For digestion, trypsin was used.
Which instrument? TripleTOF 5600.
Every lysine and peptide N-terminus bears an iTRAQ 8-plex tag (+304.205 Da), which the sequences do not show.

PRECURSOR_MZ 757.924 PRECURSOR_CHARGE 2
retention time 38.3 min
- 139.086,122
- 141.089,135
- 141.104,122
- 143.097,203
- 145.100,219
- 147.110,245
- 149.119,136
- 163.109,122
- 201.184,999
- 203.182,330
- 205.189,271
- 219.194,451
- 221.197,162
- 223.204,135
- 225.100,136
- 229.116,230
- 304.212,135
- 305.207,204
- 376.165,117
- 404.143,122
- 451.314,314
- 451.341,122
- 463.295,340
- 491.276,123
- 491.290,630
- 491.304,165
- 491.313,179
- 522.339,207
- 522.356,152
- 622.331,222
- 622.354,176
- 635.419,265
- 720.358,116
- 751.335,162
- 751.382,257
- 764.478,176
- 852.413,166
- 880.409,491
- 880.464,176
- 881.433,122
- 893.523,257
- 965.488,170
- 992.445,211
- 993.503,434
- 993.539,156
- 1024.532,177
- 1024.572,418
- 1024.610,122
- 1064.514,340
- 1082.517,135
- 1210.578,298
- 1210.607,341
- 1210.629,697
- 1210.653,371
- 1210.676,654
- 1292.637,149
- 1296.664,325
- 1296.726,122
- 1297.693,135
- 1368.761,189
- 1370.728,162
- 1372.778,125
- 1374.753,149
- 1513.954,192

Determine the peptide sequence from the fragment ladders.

The precursor m/z of 757.924 at charge 2+ translates to a neutral mass of 1513.833 Da.

Series: y; read from: C-terminus; start: water plus a proton (19.018):
y1 451.314: +432.296 = K(+304.21)
y2 522.356: +71.042 = A
y4 764.478: +242.122 = a gap (could be E + L/I, in either order)
y5 893.523: +129.045 = E
y6 1024.572: +131.049 = M
Intact peptide (MH+) less the final y ion: 490.27 = W with the terminal +304.21

Series: b; read from: N-terminus; start: a proton (1.007):
b1 491.290: +490.283 = W with the terminal +304.21
b2 622.331: +131.041 = M
b3 751.382: +129.051 = E
b4 880.409: +129.027 = E
b5 993.503: +113.094 = L/I
(MH+ - H2O) less the final b ion: 503.33 = a gap (could be A + K(+304.21), in either order)

The assignment is WMEELAK, and calculation gives its mass as 1513.842 Da. The ladders do not distinguish L from I.

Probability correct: 99%
Fragment ions: 305.207 -> intact tag; 451.314 -> y1; 463.295 -> a1; 491.290 -> b1; 522.356 -> y2; 622.331 -> b2; 635.419 -> y3; 751.382 -> b3; 764.478 -> y4; 852.413 -> a4; 880.409 -> b4; 893.523 -> y5; 993.503 -> b5; 1024.572 -> y6; 1064.514 -> b6